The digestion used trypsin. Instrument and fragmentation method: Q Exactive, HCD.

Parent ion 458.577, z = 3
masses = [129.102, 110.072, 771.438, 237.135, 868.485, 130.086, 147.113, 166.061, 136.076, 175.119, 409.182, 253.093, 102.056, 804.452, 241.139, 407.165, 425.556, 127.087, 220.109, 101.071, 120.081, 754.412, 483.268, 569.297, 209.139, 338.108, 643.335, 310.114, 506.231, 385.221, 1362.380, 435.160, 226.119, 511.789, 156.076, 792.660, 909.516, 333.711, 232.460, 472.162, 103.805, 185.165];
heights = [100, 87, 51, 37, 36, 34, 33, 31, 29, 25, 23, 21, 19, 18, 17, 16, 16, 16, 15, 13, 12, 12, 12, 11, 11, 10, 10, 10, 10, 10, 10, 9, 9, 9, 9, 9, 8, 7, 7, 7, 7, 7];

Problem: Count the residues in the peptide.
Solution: Number of residues: 12.

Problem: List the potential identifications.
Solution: VHDGPPPERLEK 99%

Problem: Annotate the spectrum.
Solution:
102.056  immonium E
110.072  immonium H
129.102  y1-H2O
130.086  y1-NH3
147.113  y1
209.139  a2
237.135  b2
253.093  int(HD)
310.114  int(HDG)
407.165  int(HDGP)
409.182  b4
425.556  y11(3+)
483.268  y8(2+)
506.231  b5
511.789  y9(2+)
569.297  y10(2+)
754.412  y6-NH3
771.438  y6
868.485  y7